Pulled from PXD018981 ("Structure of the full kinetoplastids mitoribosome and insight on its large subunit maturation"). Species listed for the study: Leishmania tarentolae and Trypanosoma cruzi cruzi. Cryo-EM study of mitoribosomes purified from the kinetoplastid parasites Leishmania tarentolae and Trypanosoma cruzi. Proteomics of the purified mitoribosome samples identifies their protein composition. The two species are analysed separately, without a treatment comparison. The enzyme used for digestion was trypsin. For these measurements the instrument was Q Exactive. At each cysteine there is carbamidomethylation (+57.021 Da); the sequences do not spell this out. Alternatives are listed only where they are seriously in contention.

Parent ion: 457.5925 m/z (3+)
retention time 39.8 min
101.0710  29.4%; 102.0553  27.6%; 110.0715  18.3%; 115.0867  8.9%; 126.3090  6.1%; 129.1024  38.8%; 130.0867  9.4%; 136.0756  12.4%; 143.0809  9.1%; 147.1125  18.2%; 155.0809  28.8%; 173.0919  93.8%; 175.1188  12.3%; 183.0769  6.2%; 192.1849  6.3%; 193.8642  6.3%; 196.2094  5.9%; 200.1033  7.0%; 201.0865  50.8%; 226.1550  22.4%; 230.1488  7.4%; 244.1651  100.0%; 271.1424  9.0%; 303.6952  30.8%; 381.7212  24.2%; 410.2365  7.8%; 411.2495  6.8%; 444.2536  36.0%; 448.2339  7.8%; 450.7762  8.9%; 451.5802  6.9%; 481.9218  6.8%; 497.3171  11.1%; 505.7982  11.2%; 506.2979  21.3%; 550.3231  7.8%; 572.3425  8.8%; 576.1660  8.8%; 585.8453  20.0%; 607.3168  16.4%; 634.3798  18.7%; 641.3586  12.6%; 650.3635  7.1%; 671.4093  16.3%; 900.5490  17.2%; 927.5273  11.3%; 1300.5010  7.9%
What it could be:
- AEAAQTKVQSIPK (0.99)
PTMs: none
Molecular formula: C59H103N17O20
Theoretical neutral mass: 1369.7565 Da
Precursor neutral mass: 1369.756 Da
Peptide ends: one end was not made by the enzyme
Residues the ladder does not order: A4-Q5, T6-K7, Q9-I11
Interpreted peaks:
- 101.0710: imm Q
- 102.0553: imm E
- 115.0867: int(AA-28)
- 129.1024: y1-18
- 130.0867: y1-17
- 143.0809: int(AA)
- 147.1125: y1
- 173.0919: a2
- 183.0769: b2-18
- 200.1033: int(AQ)
- 201.0865: b2
- 226.1550: y2-18
- 230.1488: int(TK)
- 244.1651: y2
- 450.7762: y8^2+
- 505.7982: y9-18^2+
- 506.2979: y9-17^2+
- 550.3231: y10^2+
- 572.3425: y5
- 585.8453: y11^2+
- 641.3586: y12-18^2+
- 650.3635: y12^2+
- 671.4093: y6
- 900.5490: y8